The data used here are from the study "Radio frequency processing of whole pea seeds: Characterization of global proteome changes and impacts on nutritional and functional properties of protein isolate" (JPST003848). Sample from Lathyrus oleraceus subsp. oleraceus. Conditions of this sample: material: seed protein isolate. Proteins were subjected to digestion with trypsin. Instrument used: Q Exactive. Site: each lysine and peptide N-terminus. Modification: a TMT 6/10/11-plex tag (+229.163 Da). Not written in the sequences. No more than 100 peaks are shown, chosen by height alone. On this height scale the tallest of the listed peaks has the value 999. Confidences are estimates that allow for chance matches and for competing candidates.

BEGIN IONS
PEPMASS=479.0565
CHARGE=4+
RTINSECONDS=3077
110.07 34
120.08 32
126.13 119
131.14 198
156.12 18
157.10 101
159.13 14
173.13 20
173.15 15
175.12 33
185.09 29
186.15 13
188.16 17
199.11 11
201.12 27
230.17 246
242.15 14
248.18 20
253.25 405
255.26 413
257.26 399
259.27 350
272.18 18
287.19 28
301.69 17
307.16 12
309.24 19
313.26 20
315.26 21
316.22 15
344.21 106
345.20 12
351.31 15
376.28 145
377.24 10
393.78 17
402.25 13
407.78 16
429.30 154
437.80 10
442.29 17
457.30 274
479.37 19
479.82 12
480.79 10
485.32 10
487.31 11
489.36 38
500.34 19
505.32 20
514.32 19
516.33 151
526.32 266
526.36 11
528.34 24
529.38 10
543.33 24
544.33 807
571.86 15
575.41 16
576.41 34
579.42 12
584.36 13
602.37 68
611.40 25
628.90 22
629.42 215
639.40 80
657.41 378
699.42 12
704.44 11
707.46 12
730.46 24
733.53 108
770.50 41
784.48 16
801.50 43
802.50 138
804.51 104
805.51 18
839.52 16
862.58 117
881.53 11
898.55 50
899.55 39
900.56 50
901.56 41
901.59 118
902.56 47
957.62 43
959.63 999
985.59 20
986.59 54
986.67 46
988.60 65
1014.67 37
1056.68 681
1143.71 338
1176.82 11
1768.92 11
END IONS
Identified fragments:
126.13 tag reporter
131.14 tag reporter
230.17 cleaved tag
301.69 y(3)++
376.28 y(1)
407.78 b(4)++
442.29 b(5)-H2O++
487.31 y(2)-H2O
505.32 y(2)
584.36 y(3)-H2O
602.37 y(3)
699.42 y(4)
881.53 y(6)-H2O
901.59 b(5)
986.67 a(6)
1014.67 b(6)
Peptide candidates:
#1 KGGLSIISPPEK [good]
Elemental formula: C79[13C]12H156N17[15N]3O23; Theoretical neutral mass: 1912.1966 Da; Mass error: +0.2 ppm; Explained intensity: 12%; Neutral mass: 1912.197 Da; Termini: one end was not made by the enzyme